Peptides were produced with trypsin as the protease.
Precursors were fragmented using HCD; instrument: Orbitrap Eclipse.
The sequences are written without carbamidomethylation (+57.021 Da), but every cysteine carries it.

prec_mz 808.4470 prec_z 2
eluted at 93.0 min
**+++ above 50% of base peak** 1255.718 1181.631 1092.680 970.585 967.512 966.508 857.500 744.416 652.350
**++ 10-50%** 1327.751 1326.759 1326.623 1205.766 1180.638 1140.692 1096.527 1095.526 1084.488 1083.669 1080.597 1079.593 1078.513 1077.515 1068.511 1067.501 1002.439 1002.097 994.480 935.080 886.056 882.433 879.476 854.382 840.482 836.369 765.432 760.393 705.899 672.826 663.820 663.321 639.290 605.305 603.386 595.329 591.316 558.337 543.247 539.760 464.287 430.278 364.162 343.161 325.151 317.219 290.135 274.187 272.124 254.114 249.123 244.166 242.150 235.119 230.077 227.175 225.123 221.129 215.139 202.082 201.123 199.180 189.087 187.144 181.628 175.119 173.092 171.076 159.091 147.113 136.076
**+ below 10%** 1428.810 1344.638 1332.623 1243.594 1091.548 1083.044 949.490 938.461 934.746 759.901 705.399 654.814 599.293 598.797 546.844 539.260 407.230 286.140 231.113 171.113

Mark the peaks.
175.119 y1, 274.187 y2, 430.278 y4, 558.337 y5, 744.416 y6, 857.500 y7, 970.585 y8, 1083.669 y9, 1140.692 y10, 1255.718 y11, 1326.759 y12, 189.087 b2, 290.135 b3, 705.399 y13-H2O^2, 171.076 b2-H2O, 272.124 b3-H2O, 343.161 b4-H2O, 286.140 int. N(deam)GL, 159.091 imm. W, 705.899 y13-H2O^2 13C, 1327.751 y12 13C

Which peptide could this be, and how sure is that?
  TSTAN(deam)GLLLWQGVVR: firm

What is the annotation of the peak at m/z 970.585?
The ion y8 accounts for m/z 970.585: the last 8 residues (LLWQGVVR), charge 1+.